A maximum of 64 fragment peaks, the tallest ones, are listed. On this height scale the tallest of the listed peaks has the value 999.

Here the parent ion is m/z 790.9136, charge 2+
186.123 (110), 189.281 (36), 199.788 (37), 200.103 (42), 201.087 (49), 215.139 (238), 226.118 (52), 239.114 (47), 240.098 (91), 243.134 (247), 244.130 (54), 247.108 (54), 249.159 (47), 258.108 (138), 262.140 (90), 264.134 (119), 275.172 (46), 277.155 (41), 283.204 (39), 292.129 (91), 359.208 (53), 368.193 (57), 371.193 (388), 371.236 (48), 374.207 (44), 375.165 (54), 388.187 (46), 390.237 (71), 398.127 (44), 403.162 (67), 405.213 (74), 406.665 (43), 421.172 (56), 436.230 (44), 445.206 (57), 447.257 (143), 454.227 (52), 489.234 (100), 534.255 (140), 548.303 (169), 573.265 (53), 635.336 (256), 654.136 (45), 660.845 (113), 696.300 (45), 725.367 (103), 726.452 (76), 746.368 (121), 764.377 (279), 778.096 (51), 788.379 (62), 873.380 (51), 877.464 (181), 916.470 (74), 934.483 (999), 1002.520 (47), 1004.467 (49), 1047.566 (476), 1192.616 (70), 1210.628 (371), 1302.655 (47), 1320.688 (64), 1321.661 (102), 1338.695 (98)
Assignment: IEQYLGIESTGKDK
Reliability: high, 99%
Mods: none | Molecular formula: C69H113N17O25 | Share of listed intensity explained: 79% | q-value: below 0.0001 | Species: Chlorobaculum tepidum | Residues the ladder does not order: I1-E2, D13-K14
Peaks accounted for: [(262.14, "y2 +DK"), (390.24, "y3 +K"), (447.26, "y4 +G"), (548.30, "y5 +T"), (635.34, "y6 +S"), (764.38, "y7 +E"), (877.46, "y8 +I"), (934.48, "y9 +G"), (1047.57, "y10 +L"), (1210.63, "y11 +Y"), (1338.70, "y12 +Q"), (243.13, "b2 +IE"), (371.19, "b3 +Q"), (534.26, "b4 +Y"), (244.13, "y2-H2O"), (746.37, "y7-H2O"), (916.47, "y9-H2O"), (1192.62, "y11-H2O"), (1320.69, "y12-H2O"), (1321.66, "y12-NH3"), (660.85, "y12-H2O 2+"), (725.37, "y13-H2O 2+"), (1302.66, "b12-NH3"), (215.14, "a2"), (186.12, "int(GK)"), (240.10, "int(EQ-H2O)"), (249.16, "int(YL-CO)"), (258.11, "int(EQ)"), (264.13, "int(QY-CO)"), (277.16, "int(YL)"), (292.13, "int(QY)"), (403.16, "int(EQY-H2O)"), (405.21, "int(QYL)"), (421.17, "int(EQY)")]

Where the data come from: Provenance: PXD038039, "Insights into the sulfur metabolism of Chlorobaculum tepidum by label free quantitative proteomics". Taxonomy: Chlorobaculum tepidum TLS. Proteolysis: trypsin. These are HCD spectra.